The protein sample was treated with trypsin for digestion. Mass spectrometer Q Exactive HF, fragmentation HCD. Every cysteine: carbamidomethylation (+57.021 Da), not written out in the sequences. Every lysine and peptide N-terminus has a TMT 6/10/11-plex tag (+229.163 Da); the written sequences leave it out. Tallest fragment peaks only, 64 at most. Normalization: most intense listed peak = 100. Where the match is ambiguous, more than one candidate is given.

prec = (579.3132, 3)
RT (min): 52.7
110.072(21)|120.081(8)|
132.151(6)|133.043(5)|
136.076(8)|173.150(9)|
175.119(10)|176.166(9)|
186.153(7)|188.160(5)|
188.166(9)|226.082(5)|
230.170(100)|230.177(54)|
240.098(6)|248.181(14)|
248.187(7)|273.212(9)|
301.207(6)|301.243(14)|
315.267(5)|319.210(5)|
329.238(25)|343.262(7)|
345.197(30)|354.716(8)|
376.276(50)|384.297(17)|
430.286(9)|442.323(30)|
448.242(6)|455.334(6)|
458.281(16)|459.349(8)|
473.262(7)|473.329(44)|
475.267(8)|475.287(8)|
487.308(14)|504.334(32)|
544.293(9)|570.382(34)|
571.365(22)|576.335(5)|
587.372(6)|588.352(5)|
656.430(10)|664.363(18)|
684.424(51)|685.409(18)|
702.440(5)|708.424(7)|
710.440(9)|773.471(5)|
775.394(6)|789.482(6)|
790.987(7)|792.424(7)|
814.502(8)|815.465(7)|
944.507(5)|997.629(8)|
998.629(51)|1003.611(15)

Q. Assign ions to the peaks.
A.
y1 +K: 376.276
y2 +Q: 504.334
y3 +C: 664.363
y4 +Q: 792.424
b1 +V: 329.238
b2 +L: 442.323
b3 +Q: 570.382
b4 +N: 684.424
b5 +M: 815.465
b6 +E: 944.507
y2-NH3: 487.308
y4-NH3: 775.394
a1: 301.243
a4: 656.430
imm C(cam): 133.043
cleaved tag: 230.170

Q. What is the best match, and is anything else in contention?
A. VLQNMEQCQK
Reliability: almost certain, 99%

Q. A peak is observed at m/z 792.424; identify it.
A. The identity of the m/z 792.424 peak is y4: the last 4 residues (QCQK), charge 1+.

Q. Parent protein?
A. Protein SAAL1 (SAAL1, Q96ER3), residues 359 to 368.